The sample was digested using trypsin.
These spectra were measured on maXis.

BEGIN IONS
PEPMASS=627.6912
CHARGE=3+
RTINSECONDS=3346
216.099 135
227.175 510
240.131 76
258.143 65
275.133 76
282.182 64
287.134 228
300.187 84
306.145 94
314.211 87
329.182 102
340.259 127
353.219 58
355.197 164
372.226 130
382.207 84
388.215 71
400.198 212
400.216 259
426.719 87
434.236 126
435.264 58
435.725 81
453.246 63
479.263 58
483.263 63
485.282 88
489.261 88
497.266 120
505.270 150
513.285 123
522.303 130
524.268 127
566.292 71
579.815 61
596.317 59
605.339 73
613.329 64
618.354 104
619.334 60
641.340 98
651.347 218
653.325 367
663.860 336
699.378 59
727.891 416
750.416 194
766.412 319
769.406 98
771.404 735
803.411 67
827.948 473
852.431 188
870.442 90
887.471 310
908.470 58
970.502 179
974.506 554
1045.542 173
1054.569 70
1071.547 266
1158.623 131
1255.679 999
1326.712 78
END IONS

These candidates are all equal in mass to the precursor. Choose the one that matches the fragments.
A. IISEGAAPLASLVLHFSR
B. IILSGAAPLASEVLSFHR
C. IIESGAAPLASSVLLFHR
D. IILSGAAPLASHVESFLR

Selected: D, IILSGAAPLASHVESFLR. For the b and y ions, the match counts are 3 for A, 14 for B, 2 for C and 17 for D.

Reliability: 0.99
Ions assigned: {"y4": 522.303, "y5": 651.347, "y6": 750.416, "y7": 887.471, "y8": 974.506, "y9": 1045.542, "y10": 1158.623, "y10++": 579.815, "y11": 1255.679, "y12": 1326.712, "y12++": 663.860, "y13++": 699.378, "y14++": 727.891, "y15++": 771.404, "y16++": 827.948, "b2": 227.175, "b3": 340.259, "y4-NH3": 505.270, "y7-NH3": 870.442, "y7-NH3++": 435.725, "y11-H2O++": 619.334, "int(SGA)": 216.099, "int(LSG)": 258.143, "int(APL)": 282.182, "int(SGAA)": 287.134, "int(LSGA)": 329.182, "int(AAPL)": 353.219, "int(PLASHV)": 605.339}